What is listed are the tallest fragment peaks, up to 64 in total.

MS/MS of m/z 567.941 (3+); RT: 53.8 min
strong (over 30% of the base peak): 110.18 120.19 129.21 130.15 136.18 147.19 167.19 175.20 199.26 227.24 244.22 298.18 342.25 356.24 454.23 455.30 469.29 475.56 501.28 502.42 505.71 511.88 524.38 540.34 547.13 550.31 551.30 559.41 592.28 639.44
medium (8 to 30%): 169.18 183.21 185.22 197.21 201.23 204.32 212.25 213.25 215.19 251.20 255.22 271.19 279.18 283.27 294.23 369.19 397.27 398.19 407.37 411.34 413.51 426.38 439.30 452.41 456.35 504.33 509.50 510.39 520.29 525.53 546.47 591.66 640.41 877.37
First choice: YDFH(+57.02)QEPAHILM(+15.99)K
Match confidence: uncertain, 60%
Also possible: YDFHQE(+57.02)PAHILM(+15.99)K, outside chance, 5%
The site of the modification is ambiguous.
Observed mass: 1700.801 Da
Assignments for the first candidate: 147.19 y1; 294.23 y2; 407.37 y3; 204.32 y3^2; 520.29 y4; 413.51 y7^2; 475.56 y11^3; 279.18 b2; 877.37 b6; 439.30 b6^2; 591.66 b9^2; 251.20 a2; 426.38 y10^3 or b3; 110.18 H immonium; 120.19 F immonium; 136.18 Y immonium

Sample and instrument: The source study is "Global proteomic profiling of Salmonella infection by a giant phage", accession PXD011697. Biological source: Salmonella phage SPN3US. Proteins were subjected to digestion with trypsin. Instrument used: Orbitrap Fusion Lumos. MS2 resolution: low (0.5 m/z tolerance).